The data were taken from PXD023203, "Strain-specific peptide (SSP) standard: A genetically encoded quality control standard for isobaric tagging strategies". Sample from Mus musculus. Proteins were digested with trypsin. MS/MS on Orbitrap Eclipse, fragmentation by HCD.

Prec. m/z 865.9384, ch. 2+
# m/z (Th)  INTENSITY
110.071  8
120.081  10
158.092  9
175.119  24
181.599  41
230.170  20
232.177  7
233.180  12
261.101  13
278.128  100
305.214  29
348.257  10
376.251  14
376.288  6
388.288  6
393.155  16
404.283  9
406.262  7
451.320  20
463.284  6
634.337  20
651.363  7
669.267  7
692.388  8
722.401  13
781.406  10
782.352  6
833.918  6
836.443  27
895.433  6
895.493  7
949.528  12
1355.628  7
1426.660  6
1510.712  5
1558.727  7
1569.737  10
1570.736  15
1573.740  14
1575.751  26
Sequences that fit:
1) (tmtpro)-ASSTANLIFEDCR, 99%
Modified residues: a TMTpro tag on the N-terminus; Elemental formula: C67[13C]7H120N18[15N]2O25S; Calculated monoisotopic mass: 1729.8630 Da; Mass error: -0.4 ppm; Matched intensity: 54%; Backbone bonds with an ion: 10 of 12; Source protein: Short-chain specific acyl-CoA dehydrogenase, mitochondrial (Acads, Q07417); Taxon: Mus musculus; Neutral mass: 1729.862 Da; Order taken from the database: S3-T4, F9-E10
Explained peaks: 120.081: Imm-F; 158.092: y1-NH3; 175.119: y1; 261.101: y2-NH3; 278.128: y2; 305.214: intact tag; 348.257: a1; 376.251: b1; 393.155: y3; 463.284: b2; 651.363: b4; 669.267: y5; 722.401: b5; 782.352: y6; 836.443: b6; 895.433: y7; 949.528: b7; 1355.628: y12